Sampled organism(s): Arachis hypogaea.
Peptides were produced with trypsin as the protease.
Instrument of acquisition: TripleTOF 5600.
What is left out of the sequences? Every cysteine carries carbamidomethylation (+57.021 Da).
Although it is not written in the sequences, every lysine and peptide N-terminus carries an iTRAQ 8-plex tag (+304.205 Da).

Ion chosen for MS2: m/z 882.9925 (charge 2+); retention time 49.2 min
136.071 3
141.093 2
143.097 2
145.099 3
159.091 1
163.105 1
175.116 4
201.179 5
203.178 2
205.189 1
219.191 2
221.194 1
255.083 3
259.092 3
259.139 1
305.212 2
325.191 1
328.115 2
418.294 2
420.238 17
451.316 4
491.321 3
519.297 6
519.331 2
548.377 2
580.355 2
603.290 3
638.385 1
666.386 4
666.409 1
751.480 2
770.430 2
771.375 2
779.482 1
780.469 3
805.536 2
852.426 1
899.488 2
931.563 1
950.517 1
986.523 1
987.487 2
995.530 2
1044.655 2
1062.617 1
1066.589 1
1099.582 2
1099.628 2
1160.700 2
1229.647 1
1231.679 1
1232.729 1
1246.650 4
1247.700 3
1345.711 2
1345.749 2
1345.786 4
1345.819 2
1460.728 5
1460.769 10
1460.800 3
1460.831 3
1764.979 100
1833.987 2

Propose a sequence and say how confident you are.
DVFLSEAYFLTR
Match probability: 99%

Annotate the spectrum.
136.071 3 unknown
141.093 2 unknown
143.097 2 unknown
145.099 3 unknown
159.091 1 unknown
163.105 1 unknown
175.116 4 y1
201.179 5 unknown
203.178 2 unknown
205.189 1 unknown
219.191 2 unknown
221.194 1 unknown
255.083 3 unknown
259.092 3 unknown
259.139 1 y2-NH3
305.212 2 cleaved tag
325.191 1 unknown
328.115 2 unknown
418.294 2 unknown
420.238 17 b1
451.316 4 unknown
491.321 3 a2
519.297 6 y4-NH3
519.331 2 unknown
548.377 2 unknown
580.355 2 unknown
603.290 3 unknown
638.385 1 a3
666.386 4 b3
666.409 1 unknown
751.480 2 unknown
770.430 2 y6
771.375 2 unknown
779.482 1 unknown
780.469 3 unknown
805.536 2 unknown
852.426 1 unknown
899.488 2 unknown
931.563 1 unknown
950.517 1 unknown
986.523 1 unknown
987.487 2 unknown
995.530 2 b6
1044.655 2 unknown
1062.617 1 unknown
1066.589 1 b7
1099.582 2 y9
1099.628 2 unknown
1160.700 2 unknown
1229.647 1 b8
1231.679 1 unknown
1232.729 1 unknown
1246.650 4 y10
1247.700 3 unknown
1345.711 2 y11
1345.749 2 unknown
1345.786 4 unknown
1345.819 2 unknown
1460.728 5 unknown
1460.769 10 unknown
1460.800 3 unknown
1460.831 3 unknown
1764.979 100 unknown
1833.987 2 unknown

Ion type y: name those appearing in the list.
y1, y6, y9, y10 and y11.

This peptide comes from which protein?
4-(cytidine 5'-diphospho)-2-C-methyl-D-erythritol kinase (Ahy_A08g037851, A0A445BS37), residues 361 to 372 (shared; other genes: 1).